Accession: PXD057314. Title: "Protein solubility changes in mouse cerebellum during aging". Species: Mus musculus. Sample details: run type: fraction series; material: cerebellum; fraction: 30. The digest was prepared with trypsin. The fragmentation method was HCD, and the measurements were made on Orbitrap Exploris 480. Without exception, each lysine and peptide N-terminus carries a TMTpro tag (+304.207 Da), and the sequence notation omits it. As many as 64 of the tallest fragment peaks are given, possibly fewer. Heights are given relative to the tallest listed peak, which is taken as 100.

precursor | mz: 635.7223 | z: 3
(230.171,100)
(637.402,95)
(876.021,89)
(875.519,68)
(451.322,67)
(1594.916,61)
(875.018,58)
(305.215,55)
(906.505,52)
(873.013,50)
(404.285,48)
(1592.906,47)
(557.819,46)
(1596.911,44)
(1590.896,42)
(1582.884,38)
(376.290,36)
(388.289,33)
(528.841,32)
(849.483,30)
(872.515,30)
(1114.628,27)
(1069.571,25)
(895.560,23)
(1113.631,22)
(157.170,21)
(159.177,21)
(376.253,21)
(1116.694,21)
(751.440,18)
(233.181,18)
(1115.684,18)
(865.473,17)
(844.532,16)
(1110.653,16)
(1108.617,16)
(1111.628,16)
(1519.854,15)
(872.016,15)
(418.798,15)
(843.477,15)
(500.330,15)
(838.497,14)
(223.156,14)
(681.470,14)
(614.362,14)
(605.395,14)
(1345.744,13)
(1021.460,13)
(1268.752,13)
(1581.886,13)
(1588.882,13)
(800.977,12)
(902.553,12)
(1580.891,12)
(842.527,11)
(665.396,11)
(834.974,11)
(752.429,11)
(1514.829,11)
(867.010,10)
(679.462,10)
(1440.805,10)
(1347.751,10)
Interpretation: VKYGPDWK, probability 0.99
Calculated monoisotopic mass: 1904.1342 Da; Precursor mass error: +5.7 ppm; Intensity explained: 29%; Bond coverage: 7 of 7; Source protein: Beta-hexosaminidase subunit alpha (Hexa, P29416); Protein positions: 424-431; Protein's organism: Mus musculus; Neutral mass: 1904.145 Da
Peak identities:
(230.171,100) ?
(637.402,95) y2
(876.021,89) ?
(875.519,68) ?
(451.322,67) y1
(1594.916,61) ?
(875.018,58) ?
(305.215,55) cleaved tag
(906.505,52) y5
(873.013,50) ?
(404.285,48) b1
(1592.906,47) ?
(557.819,46) ?
(1596.911,44) ?
(1590.896,42) ?
(1582.884,38) ?
(376.290,36) a1
(388.289,33) ?
(528.841,32) b4^2+
(849.483,30) y4
(872.515,30) ?
(1114.628,27) ?
(1069.571,25) y6
(895.560,23) ?
(1113.631,22) ?
(157.170,21) ?
(159.177,21) ?
(376.253,21) ?
(1116.694,21) ?
(751.440,18) y7^2+
(233.181,18) ?
(1115.684,18) ?
(865.473,17) ?
(844.532,16) ?
(1110.653,16) ?
(1108.617,16) ?
(1111.628,16) ?
(1519.854,15) ?
(872.016,15) ?
(418.798,15) b2^2+
(843.477,15) ?
(500.330,15) b3^2+
(838.497,14) ?
(223.156,14) ?
(681.470,14) ?
(614.362,14) ?
(605.395,14) ?
(1345.744,13) ?
(1021.460,13) ?
(1268.752,13) b6
(1581.886,13) ?
(1588.882,13) ?
(800.977,12) ?
(902.553,12) ?
(1580.891,12) ?
(842.527,11) ?
(665.396,11) ?
(834.974,11) ?
(752.429,11) y3
(1514.829,11) ?
(867.010,10) ?
(679.462,10) ?
(1440.805,10) ?
(1347.751,10) ?